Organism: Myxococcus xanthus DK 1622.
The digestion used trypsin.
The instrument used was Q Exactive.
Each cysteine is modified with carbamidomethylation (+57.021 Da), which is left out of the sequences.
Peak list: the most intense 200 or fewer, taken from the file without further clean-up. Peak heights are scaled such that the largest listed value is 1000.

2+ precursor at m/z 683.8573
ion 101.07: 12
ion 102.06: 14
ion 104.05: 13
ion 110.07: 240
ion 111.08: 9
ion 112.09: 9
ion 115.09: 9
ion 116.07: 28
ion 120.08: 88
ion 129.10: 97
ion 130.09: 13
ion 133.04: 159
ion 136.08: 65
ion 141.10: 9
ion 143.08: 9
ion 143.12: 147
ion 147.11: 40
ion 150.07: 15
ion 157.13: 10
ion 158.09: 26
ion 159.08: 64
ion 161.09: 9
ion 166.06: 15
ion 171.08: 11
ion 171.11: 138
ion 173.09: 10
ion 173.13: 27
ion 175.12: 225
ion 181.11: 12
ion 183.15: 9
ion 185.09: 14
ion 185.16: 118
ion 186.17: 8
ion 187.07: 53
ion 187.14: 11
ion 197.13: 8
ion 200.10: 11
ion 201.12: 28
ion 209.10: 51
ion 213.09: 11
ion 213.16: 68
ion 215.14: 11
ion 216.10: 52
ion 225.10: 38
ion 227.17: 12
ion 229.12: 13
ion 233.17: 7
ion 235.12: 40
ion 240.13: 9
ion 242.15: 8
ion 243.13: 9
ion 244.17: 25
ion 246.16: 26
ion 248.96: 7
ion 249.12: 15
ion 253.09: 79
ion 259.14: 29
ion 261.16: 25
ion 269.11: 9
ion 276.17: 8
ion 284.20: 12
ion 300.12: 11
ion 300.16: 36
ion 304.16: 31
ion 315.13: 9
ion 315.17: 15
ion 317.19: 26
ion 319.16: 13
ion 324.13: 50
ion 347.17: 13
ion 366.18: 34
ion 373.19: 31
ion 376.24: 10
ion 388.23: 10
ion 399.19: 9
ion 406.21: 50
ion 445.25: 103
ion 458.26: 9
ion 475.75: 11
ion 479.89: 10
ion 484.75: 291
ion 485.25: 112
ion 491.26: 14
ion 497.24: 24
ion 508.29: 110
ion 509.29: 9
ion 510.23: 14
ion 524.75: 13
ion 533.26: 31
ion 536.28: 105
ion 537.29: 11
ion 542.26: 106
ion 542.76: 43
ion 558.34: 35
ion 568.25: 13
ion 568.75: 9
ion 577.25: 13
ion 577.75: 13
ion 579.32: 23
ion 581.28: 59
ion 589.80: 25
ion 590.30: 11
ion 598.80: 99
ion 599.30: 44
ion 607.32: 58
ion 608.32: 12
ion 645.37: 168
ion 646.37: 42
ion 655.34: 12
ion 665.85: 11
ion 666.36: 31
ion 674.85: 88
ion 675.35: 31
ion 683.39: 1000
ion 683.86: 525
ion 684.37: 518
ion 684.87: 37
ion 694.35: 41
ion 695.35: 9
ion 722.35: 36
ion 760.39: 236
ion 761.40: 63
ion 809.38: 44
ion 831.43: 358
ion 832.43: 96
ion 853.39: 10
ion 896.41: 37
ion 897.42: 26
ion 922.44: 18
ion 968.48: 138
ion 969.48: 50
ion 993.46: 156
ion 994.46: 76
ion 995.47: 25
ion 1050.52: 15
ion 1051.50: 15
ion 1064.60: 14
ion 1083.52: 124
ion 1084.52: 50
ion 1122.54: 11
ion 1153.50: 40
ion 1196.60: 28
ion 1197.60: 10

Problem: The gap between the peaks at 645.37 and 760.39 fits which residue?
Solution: The residue mass of aspartate (D) is 115.03, which matches the gap of 115.02.

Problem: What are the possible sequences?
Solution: GLLDHADSLGAAAR (prob. 0.99)

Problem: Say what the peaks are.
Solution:
110.07,imm. H
111.08,imm. H 13C
112.09,imm. R-NH3
115.09,AA-CO internal
143.08,AA internal
143.12,a2
158.09,y1-NH3
159.08,AD-CO internal
171.11,b2
173.13,SL-CO internal
175.12,y1
181.11,HA-CO internal
187.07,AD internal
200.10,GAA internal
201.12,SL internal
209.10,HA internal
225.10,DH-CO internal
227.17,LL internal
229.12,LD internal
242.15,LGA internal
246.16,y2
253.09,DH internal
284.20,b3
317.19,y3
324.13,DHA internal
366.18,LDH internal
388.23,y4
445.25,y5
475.75,y10-H2O^2
484.75,y10^2
485.25,y10^2 13C
508.29,a5
509.29,a5 13C
533.26,y11-H2O^2
536.28,b5
537.29,b5 13C
542.26,y11^2
542.76,y11^2 13C
558.34,y6
579.32,a6
589.80,y12-H2O^2
590.30,y12-H2O^2 13C
598.80,y12^2
599.30,y12^2 13C
607.32,b6
645.37,y7
674.85,precursor-H2O^2
675.35,precursor-H2O^2 13C
683.86,precursor^2
722.35,b7
760.39,y8
761.40,y8 13C
809.38,b8
831.43,y9
832.43,y9 13C
968.48,y10
969.48,y10 13C
1050.52,b11
1083.52,y11
1084.52,y11 13C
1196.60,y12
1197.60,y12 13C
Another precursor seems to contribute: LVCPSDIAYGDR (2+, m/z 683.33): b2 213.16, y3 347.17, b3 373.19, y4 510.23, y6 694.35, y8 896.41, y9 993.46, y10 1153.50